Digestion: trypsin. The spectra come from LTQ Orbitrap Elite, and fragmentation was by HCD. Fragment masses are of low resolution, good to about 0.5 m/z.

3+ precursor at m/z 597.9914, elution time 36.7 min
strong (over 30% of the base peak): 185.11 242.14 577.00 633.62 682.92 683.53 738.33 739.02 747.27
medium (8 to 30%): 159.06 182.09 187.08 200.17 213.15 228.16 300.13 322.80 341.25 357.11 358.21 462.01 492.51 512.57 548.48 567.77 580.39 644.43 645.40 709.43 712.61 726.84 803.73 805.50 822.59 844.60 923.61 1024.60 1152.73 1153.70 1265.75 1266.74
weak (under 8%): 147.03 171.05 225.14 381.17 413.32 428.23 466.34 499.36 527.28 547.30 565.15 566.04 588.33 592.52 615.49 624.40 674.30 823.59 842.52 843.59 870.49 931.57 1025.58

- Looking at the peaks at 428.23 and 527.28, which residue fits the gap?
  They sit 99.05 apart, and that matches valine (V) (residue mass 99.07).

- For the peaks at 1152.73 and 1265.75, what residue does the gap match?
  The difference is 113.02, which corresponds to leucine or isoleucine (L/I), residue mass 113.08.

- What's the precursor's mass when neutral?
  Multiplying (m/z − 1.00728) by 3 gives a neutral mass of 1790.952 Da.

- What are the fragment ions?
  147.03 [y1 +K] | 466.34 [y3 +YR] | 709.43 [y5 +NE] | 822.59 [y6 +L] | 923.61 [y7 +T] | 1024.60 [y8 +T] | 548.48 [y9++ +A] | 1152.73 [y10 +G] | 577.00 [y10++] | 1265.75 [y11 +I] | 633.62 [y11++] | 682.92 [y12++ +V] | 747.27 [y13++ +Q] | 803.73 [y14++ +I] | 187.08 [b2 +GE] | 300.13 [b3 +I] | 428.23 [b4 +Q] | 527.28 [b5 +V] | 805.50 [y6-NH3] | 624.40 [y11-H2O++] | 159.06 [a2] | 499.36 [a5] | 1025.58 [y8 13C] | 1153.70 [y10 13C] | 1266.74 [y11 13C]

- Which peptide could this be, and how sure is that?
  GEIQVIGATTLNEYRK
Assignment confidence: 99%
Close rivals: none found

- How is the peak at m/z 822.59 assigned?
  m/z 822.59 is assigned as y6, that is, the last 6 residues (LNEYRK), charge 1+.